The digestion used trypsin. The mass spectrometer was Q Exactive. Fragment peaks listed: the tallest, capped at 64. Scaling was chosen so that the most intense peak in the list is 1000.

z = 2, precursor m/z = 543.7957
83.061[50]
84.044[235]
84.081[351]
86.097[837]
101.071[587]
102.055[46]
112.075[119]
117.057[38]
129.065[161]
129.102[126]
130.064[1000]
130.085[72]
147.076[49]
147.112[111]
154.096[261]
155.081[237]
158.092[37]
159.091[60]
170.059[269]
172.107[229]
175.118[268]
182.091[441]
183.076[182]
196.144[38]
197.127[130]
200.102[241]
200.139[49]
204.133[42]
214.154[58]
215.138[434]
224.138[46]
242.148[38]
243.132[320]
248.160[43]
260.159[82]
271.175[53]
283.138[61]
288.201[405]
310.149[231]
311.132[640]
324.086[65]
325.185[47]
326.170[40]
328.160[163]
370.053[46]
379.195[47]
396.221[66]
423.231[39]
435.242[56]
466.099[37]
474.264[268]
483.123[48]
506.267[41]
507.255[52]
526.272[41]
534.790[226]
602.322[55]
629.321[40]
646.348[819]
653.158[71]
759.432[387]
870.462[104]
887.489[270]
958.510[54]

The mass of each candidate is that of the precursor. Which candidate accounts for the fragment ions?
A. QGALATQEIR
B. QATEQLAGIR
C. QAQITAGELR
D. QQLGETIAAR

Select C (QAQITAGELR).

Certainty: secure
Peak labels: immonium E-18 = 84.04, immonium L/I = 86.10, a1 = 101.07, immonium E = 102.06, internal AG = 129.07, y1-17 = 158.09, a2 = 172.11, y1 = 175.12, b2-18 = 182.09, b2-17 = 183.08, internal IT-18 = 197.13, b2 = 200.10, internal QI-28 = 214.15, internal IT = 215.14, internal QI = 242.15, internal EL = 243.13, y2-17 = 271.18, y2 = 288.20, b3-18 = 310.15, b3-17 = 311.13, b3 = 328.16, b4-18 = 423.23, y8-18^2 = 435.24, y4 = 474.26, precursor-18^2 = 534.79, y6-17 = 629.32, y6 = 646.35, y7 = 759.43, y8-17 = 870.46, y8 = 887.49